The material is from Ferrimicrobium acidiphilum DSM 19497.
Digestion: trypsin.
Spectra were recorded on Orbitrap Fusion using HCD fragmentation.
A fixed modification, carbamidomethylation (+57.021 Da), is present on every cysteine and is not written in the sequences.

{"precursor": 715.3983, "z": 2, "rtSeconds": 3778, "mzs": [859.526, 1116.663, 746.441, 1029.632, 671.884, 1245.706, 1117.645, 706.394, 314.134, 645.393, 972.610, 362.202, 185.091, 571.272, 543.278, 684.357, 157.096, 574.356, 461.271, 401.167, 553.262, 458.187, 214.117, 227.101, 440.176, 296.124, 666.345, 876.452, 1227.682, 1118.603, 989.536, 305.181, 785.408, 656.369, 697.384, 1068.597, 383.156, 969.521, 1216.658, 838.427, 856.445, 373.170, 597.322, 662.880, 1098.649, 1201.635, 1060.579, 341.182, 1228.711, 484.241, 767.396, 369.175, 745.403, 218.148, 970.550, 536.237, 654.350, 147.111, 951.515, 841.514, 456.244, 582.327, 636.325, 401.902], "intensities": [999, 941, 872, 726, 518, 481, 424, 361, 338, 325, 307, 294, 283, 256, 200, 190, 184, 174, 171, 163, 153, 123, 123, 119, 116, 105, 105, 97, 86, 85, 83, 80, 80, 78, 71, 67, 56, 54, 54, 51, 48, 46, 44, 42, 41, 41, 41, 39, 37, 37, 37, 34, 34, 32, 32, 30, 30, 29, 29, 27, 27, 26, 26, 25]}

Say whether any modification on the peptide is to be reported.
Yes, it carries deamidation on Q3.

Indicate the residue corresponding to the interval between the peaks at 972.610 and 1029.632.
The peaks are 57.022 apart, matching glycine (G) with residue mass 57.021.

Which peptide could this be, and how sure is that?
  SPQ[Deamidated]SGLLTALVGSAK 99%

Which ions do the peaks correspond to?
147.111 -> y1, 157.096 -> a2, 185.091 -> b2, 218.148 -> y2, 227.101 -> int PQ[Deamidated], 296.124 -> b3-H2O, 305.181 -> y3, 314.134 -> b3, 362.202 -> y4, 373.170 -> a4, 383.156 -> b4-H2O, 401.167 -> b4, 440.176 -> b5-H2O, 458.187 -> b5, 461.271 -> y5, 484.241 -> int PQ[Deamidated]SGL, 543.278 -> a6, 553.262 -> b6-H2O, 571.272 -> b6, 574.356 -> y6, 597.322 -> int PQ[Deamidated]SGLL, 645.393 -> y7, 662.880 -> y14-H2O++, 666.345 -> b7-H2O, 671.884 -> y14++, 684.357 -> b7, 706.394 -> precursor-H2O++, 746.441 -> y8, 767.396 -> b8-H2O, 785.408 -> b8, 838.427 -> b9-H2O, 841.514 -> y9-H2O, 856.445 -> b9, 859.526 -> y9, 951.515 -> b10-H2O, 969.521 -> b10, 972.610 -> y10, 1029.632 -> y11, 1068.597 -> b11, 1098.649 -> y12-H2O, 1116.663 -> y12, 1245.706 -> y13

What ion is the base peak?
The annotation at m/z 859.526 is y9, which stands for the last 9 residues (LTALVGSAK), charge 1+.

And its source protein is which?
Transposase DDE domain-containing protein (FEAC_29680, A0A0D8FSU1), residues 300 to 314 (shared; other genes: 1).

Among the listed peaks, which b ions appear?
b2, b3, b4, b5, b6, b7, b8, b9, b10 and b11.

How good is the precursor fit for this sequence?
Expected m/z 715.3985; deviation -0.3 ppm.